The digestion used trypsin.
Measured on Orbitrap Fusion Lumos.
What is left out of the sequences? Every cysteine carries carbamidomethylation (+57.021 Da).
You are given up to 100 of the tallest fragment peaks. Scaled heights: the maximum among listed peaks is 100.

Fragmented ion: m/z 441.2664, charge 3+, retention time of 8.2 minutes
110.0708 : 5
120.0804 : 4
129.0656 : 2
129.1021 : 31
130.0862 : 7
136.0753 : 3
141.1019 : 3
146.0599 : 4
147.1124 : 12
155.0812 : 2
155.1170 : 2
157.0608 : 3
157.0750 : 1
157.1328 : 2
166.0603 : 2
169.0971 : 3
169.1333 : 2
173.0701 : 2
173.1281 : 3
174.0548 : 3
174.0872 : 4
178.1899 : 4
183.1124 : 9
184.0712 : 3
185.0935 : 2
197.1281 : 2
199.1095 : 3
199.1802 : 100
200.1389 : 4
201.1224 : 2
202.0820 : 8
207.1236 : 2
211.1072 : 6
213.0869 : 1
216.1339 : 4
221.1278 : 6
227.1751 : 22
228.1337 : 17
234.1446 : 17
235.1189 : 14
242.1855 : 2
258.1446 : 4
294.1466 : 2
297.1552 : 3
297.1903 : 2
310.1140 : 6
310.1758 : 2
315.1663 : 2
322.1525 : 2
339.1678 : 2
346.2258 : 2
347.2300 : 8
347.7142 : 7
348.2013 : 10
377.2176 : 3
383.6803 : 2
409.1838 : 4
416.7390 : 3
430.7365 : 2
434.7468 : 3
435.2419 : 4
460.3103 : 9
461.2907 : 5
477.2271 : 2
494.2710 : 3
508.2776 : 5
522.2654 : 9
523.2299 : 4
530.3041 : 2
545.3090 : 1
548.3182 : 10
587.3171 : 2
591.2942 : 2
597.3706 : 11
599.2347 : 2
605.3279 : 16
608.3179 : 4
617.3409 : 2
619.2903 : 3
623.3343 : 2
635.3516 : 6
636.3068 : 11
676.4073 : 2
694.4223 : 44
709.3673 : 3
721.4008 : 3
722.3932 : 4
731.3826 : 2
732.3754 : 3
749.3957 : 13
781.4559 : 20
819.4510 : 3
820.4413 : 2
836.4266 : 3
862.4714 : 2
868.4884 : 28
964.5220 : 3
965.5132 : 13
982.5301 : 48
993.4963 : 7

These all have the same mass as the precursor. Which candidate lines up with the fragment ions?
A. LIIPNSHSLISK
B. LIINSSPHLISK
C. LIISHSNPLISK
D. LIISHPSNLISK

B, namely LIINSSPHLISK. b and y ions with a match: 8 for A, 13 for B, 8 for C and 8 for D.

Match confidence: near certain, 99%
Identified fragments:
Imm-H: 110.0708
y1-H2O: 129.1021
y1-NH3: 130.0862
y1: 147.1124
int. IS-CO: 173.1281
int. NS-CO: 174.0872
int. IS-H2O: 183.1124
int. NS-H2O: 184.0712
int. SP: 185.0935
a2: 199.1802
int. IN-CO: 200.1389
int. IS: 201.1224
int. NS: 202.0820
int. PH-CO: 207.1236
y2-H2O: 216.1339
b2: 227.1751
int. IN: 228.1337
y2: 234.1446
int. PH: 235.1189
int. INS-H2O: 297.1552
int. INS: 315.1663
int. SPH: 322.1525
y3: 347.2300
y6²⁺: 347.7142
int. PHL: 348.2013
int. SSPH: 409.1838
y8²⁺: 434.7468
y4: 460.3103
int. PHLIS: 548.3182
y5: 597.3706
y6-H2O: 676.4073
y6: 694.4223
y7: 781.4559
b8: 862.4714
y8: 868.4884
y9-H2O: 964.5220
y9: 982.5301